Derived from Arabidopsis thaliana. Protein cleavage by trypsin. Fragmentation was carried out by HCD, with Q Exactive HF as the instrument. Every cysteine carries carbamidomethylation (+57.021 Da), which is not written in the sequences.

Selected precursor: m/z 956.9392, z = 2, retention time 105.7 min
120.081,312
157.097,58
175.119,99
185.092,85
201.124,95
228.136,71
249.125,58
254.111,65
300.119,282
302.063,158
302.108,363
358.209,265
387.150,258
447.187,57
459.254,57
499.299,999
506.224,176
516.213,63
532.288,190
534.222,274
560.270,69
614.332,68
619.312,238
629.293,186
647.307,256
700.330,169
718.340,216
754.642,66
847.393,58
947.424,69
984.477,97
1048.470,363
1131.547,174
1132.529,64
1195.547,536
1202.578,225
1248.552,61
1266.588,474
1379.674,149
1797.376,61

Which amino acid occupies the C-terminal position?
R (arginine).

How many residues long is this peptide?
17 residues in total.

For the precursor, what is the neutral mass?
Subtract 1.00728 from the m/z and multiply the result by 2: 1911.864 Da.

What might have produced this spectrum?
SPSDFLAFTDM(+15.99)ADPNLR, confident, 99%

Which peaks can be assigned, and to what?
imm. F	120.081
a_2	157.097
y_1	175.119
b_2	185.092
internal NL	228.136
internal FT	249.125
b_3-H2O	254.111
internal PSD	300.119
b_4	387.150
internal PSDF	447.187
y_4	499.299
a_5	506.224
b_5-H2O	516.213
b_5	534.222
internal PSDFL	560.270
y_5	614.332
a_6	619.312
b_6-H2O	629.293
b_6	647.307
b_7-H2O	700.330
b_7	718.340
b_8-H2O	847.393
y_8	947.424
y_9-CH4SO	984.477
y_9	1048.470
y_10-CH4SO	1131.547
y_10	1195.547
y_11-CH4SO	1202.578
y_11-H2O	1248.552
y_11	1266.588
y_12	1379.674

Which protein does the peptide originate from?
NPL4-like protein 1 (At3g63000, Q9LYC2), residues 55 to 71 (shared; other genes: 2).

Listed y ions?
y1, y4, y5, y8, y9, y10, y11 and y12.

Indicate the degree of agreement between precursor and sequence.
By calculation the m/z is 956.9409, which means an error of -1.8 ppm.